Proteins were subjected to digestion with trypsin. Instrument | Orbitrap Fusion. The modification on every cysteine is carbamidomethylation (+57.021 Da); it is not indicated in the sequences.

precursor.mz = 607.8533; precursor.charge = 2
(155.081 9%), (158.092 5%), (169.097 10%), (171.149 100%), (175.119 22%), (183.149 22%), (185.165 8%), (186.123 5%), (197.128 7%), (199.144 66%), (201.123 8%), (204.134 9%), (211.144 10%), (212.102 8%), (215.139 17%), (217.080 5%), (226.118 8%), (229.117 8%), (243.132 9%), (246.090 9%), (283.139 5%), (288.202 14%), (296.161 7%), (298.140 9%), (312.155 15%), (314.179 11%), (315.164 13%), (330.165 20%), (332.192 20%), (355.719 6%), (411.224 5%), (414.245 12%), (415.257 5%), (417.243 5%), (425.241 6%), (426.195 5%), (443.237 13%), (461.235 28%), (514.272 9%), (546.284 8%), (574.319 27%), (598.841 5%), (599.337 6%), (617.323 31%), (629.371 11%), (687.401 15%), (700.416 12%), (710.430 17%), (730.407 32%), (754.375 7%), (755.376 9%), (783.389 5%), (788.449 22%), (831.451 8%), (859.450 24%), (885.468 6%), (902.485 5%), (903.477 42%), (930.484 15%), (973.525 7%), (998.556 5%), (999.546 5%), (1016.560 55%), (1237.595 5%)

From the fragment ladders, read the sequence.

The precursor ion (m/z 607.8533, charge 2+) has a neutral mass of 1213.692 Da.

In the y series, reading runs from the C-terminus and begins at water plus a proton (19.018):
y2 204.134: +185.116 = a gap that fits G + K (order open)
y3 332.192: +128.058 = Q
y4 461.235: +129.043 = E
y5 574.319: +113.084 = L/I
y6 687.401: +113.082 = L/I
y7 788.449: +101.048 = T
y8 903.477: +115.028 = D
y9 1016.560: +113.083 = L/I
What remains between the final y ion and the whole peptide (MH+)? 198.14 = tentatively V + V

From these steps alone: <gap 198.14>LDTLLEQ<gap 185.116>. Leu and Ile weigh the same, so both are written L.

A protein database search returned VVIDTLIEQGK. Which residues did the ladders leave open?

The gap of 198.14 is VV, calculated 198.137.
The gap of 185.116 is GK, calculated 185.116.
Peptide mass: 1213.692 Da (calculated).

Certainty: confident
Assigned peaks: [(171.149, "a2"), (199.144, "b2"), (1016.560, "y9"), (903.477, "y8"), (461.235, "y4"), (574.319, "y5"), (788.449, "y7"), (330.165, "int IDT"), (332.192, "y3"), (215.139, "int TL"), (312.155, "int IDT-H2O"), (687.401, "y6"), (315.164, "y3-NH3"), (443.237, "y8-H2O^2"), (314.179, "y3-H2O"), (204.134, "y2"), (243.132, "int IE"), (229.117, "int ID"), (201.123, "int ID-CO"), (197.128, "int TL-H2O"), (885.468, "y8-H2O"), (599.337, "precursor-NH3^2"), (186.123, "y2-H2O"), (998.556, "y9-H2O"), (598.841, "precursor-H2O^2"), (217.080, "int DT")]
Another precursor seems to contribute: AGGPAEIAEELR (2+), giving y1 175.119, b4 283.139, y2 288.202, y3 417.243, y4 546.284, y5 617.323, y6 730.407, y7 859.450, y8 930.484